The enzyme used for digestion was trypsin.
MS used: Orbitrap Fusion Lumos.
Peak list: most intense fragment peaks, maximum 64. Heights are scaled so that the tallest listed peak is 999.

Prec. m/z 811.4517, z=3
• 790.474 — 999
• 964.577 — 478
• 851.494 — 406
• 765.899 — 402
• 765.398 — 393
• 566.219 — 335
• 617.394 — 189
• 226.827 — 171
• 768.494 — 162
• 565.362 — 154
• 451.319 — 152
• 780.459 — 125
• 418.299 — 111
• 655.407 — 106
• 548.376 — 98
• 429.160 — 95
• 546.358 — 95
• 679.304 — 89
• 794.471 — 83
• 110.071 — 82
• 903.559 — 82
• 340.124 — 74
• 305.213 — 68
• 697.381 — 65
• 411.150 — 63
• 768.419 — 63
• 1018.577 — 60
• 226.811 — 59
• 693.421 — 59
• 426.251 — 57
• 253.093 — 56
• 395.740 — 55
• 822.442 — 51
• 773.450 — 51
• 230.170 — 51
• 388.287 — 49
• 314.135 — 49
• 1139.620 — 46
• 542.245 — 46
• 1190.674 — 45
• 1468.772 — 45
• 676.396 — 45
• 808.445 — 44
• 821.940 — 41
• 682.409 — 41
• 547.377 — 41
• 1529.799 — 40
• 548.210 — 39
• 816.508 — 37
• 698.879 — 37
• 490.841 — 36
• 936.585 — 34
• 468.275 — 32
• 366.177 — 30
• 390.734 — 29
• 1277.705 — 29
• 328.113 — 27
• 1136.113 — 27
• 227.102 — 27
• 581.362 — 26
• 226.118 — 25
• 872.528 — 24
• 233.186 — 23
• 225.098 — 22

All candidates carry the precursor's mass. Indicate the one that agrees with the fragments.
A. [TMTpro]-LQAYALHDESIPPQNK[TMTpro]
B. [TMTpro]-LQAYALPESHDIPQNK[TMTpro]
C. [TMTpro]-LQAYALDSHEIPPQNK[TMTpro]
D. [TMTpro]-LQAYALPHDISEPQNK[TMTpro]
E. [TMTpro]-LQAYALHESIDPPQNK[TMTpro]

Best fit: B

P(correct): 99%
Fragment ions:
- 451.319: y1+
- 565.362: y2+
- 693.421: y3+
- 790.474: y4+
- 395.740: y4++
- 903.559: y5+
- 1018.577: y6+
- 1468.772: y10+
- 418.299: b1+
- 546.358: b2+
- 617.394: b3+
- 780.459: b4+
- 851.494: b5+
- 964.577: b6+
- 1190.674: b8+
- 1277.705: b9+
- 1529.799: b11+
- 765.398: b11++
- 821.940: b12++
- 676.396: y3-NH3+
- 773.450: y4-NH3+
- 698.879: b10-H2O++
- 936.585: a6+
- 225.098: internal SH
- 226.118: internal PQ
- 227.102: internal PE
- 253.093: internal HD
- 314.135: internal PES
- 340.124: internal SHD
- 366.177: internal HDI
- 566.219: internal PESHD
- 679.304: internal PESHDI
- 110.071: imm(H)
- 305.213: cleaved tag
- 765.899: b11++ 13C
- 822.442: b12++ 13C